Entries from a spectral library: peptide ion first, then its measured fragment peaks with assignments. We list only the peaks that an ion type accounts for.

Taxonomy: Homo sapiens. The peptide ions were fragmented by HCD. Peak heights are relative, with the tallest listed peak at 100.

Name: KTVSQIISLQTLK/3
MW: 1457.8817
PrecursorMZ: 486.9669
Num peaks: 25
129.102 8 y1-18
147.113 8 y1
173.128 15 int. TV-28
201.123 8 int. TV
216.098 7 int. SQ
260.196 5 y2
263.652 5 b5-18^2+
329.181 7 int. SQI
361.244 12 y3
398.240 4 b4-18
430.228 7 int. SLQT
471.294 4 y4-18
472.278 7 y4-17
489.301 11 y4
526.298 11 b5-18
527.282 14 b5-17
544.308 41 b5
602.386 14 y5
629.397 6 a6
639.381 12 b6-18
640.371 11 b6-17
657.391 58 b6
671.409 5 y6-18
689.417 100 y6
802.501 33 y7
ID confidence: 99%

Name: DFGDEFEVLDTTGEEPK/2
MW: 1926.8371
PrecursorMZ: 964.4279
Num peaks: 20
147.113 8 y1
235.107 59 a2
244.166 45 y2
263.102 34 b2
320.126 25 b3
355.197 24 y3-18
435.149 9 b4
449.167 8 int. FGDE
546.183 9 b5-18
559.270 38 y5
564.190 25 b5
660.318 11 y6
711.269 12 b6
761.365 44 y7
840.297 12 b7
989.479 100 y9
1088.546 74 y10
1200.573 9 y11-17
1217.599 65 y11
1364.664 43 y12
ID confidence: 99%